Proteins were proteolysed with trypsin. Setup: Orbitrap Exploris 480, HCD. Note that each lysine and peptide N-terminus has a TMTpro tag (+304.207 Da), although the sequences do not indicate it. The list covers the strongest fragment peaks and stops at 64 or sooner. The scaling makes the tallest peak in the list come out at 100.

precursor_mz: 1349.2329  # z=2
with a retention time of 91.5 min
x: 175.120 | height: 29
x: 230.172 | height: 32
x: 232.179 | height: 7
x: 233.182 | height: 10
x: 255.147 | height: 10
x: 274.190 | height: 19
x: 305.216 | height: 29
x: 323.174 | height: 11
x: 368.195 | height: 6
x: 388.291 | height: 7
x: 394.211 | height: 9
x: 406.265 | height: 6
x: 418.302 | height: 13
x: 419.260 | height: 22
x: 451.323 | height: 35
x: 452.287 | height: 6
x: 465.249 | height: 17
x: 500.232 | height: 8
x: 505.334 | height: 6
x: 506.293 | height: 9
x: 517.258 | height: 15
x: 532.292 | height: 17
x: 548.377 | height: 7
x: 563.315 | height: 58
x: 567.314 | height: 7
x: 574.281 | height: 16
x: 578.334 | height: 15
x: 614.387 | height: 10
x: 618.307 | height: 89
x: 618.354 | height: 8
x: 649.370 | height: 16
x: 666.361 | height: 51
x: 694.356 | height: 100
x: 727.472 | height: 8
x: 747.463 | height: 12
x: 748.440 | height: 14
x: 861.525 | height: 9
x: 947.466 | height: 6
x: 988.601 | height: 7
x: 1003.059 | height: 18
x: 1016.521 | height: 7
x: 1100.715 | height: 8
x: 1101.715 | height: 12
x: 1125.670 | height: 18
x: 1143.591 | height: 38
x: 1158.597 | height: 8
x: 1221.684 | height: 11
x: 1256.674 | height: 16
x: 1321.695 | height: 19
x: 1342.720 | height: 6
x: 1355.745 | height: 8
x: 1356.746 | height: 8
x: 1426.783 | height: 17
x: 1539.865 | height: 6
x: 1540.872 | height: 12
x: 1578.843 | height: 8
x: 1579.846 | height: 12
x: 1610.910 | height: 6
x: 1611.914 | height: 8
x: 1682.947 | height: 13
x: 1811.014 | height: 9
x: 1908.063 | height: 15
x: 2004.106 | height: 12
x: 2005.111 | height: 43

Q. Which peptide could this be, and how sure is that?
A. NSGMPPGAAAIAVLPVTLDTPMNR (0.99)

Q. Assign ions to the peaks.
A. 694.356 = b4, 618.307 = y5, 563.315 = b3, 666.361 = a4, 1143.591 = y10, 175.120 = y1, 305.216 = cleaved tag, 419.260 = b1, 465.249 = int(PPGAAA), 1426.783 = y13, 1256.674 = y11, 517.258 = y4, 2004.106 = y20, 323.174 = int(PPGA), 394.211 = int(PPGAA), 506.293 = b2, 1611.914 = y15 13C, 500.232 = y4-NH3, 1356.746 = y12 13C, 1355.745 = y12, 1158.597 = b10, 1016.521 = b8, 947.466 = y8, 1342.720 = b12, 368.195 = int(PGAAA), 1539.865 = y14, 1610.910 = y15

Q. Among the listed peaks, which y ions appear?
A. y1, y4, y5, y8, y10, y11, y12, y13, y14, y15 and y20.

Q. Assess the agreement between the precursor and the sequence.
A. The error is +7.3 ppm, given a calculated m/z of 1349.2230.

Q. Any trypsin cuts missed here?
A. It has none.